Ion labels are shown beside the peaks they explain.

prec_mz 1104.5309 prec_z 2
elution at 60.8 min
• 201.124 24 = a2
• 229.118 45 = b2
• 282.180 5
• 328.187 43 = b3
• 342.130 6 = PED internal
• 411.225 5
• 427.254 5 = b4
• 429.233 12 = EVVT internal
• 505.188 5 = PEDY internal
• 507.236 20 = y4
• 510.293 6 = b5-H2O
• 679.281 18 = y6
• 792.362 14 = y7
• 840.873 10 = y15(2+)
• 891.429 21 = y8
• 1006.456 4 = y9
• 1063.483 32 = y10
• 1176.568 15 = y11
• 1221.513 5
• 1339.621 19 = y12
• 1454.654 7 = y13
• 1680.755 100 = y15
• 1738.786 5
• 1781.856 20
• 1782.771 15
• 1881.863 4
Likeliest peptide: VEVVTPEDYLGDVIGDMNSR (99%)
Monoisotopic mass: 2207.0416 Da
Error: +2.6 ppm
Intensity explained: 87%
Bond coverage: 13 of 19
Observed mass: 2207.047 Da

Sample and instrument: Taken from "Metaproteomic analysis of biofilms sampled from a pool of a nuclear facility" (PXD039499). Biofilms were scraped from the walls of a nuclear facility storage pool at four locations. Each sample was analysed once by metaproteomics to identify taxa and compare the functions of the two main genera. Conditions of this sample: organism: biofilm bacterial community (Sphingomonas, Caulobacter, Acidovorax); material: biofilm scraped from pool wall; setting: storage pool for radioactive materials in a nuclear facility. The peptides come from proteins digested with trypsin. Spectra from Q Exactive HF.